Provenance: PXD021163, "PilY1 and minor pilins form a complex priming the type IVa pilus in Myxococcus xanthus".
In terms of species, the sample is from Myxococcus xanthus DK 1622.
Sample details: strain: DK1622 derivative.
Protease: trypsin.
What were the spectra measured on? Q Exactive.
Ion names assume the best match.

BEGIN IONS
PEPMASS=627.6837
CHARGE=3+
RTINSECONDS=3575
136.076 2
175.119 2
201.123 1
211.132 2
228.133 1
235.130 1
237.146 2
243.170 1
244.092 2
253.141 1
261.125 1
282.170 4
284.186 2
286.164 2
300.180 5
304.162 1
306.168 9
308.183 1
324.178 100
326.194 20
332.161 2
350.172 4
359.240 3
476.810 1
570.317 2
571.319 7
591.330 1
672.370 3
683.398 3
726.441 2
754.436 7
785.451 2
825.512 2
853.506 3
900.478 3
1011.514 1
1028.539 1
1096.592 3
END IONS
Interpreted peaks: 175.12 (y1 +R), 359.24 (y3 +LA), 571.32 (y5 +PD), 286.16 (y5 2+), 672.37 (y6 +T), 785.45 (y7 +L), 900.48 (y8 +D), 1028.54 (y9 +Q), 570.32 (b5), 683.40 (b6 +L), 754.44 (b7 +A), 853.51 (b8 +V), 1096.59 (b10 +QD), 1011.51 (y9-NH3), 726.44 (a7), 825.51 (a8)
Top hit: RGWLGLAVQDLTPDLAR (prob. 0.99)
Modified residues: none | Chemical formula: C84H137N25O24 | Matched intensity: 22% | Protein match: Protease DO family protein (MXAN_0934, Q1DDS8) | Residues: 300-316